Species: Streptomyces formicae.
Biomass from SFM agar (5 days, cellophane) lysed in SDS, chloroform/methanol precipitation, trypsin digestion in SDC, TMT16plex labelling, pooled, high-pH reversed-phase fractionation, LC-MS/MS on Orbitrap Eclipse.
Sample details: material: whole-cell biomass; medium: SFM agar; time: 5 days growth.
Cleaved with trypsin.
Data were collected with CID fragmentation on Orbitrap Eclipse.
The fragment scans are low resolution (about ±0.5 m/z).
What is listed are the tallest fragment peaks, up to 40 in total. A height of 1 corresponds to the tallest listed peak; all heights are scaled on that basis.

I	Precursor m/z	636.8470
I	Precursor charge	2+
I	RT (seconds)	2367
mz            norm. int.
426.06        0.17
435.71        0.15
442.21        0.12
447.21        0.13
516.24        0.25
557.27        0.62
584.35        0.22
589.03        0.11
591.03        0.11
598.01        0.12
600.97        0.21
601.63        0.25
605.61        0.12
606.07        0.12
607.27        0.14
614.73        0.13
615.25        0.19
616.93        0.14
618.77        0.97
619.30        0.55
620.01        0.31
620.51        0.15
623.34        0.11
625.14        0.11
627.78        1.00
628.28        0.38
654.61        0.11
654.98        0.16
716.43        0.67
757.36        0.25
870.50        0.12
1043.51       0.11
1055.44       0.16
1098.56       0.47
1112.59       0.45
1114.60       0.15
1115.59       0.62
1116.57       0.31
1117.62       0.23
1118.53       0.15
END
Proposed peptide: [TMTpro]-HDAELVER
Match confidence: 99%
Modifications: a TMTpro tag on the N-terminus | Molecular formula: C48[13C]7H90N14[15N]2O18 | Precursor mass error: -0.0 ppm | Bonds covered: 5 of 7 | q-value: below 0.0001 | From protein: DUF3097 domain-containing protein (KY5_2672, A0A291Q7C9) | Location: 123-130 | Protein's organism: Streptomyces formicae | Neutral mass: 1271.679 Da | Stretches of unproven order: A3-E4, V6-E7
Fragment assignments: 516.24 (y4); 716.43 (y6); 442.21 (b1); 557.27 (b2); 757.36 (b4); 870.50 (b5); 435.71 (b5^2); 1098.56 (b7); 627.78 (parent-H2O^2)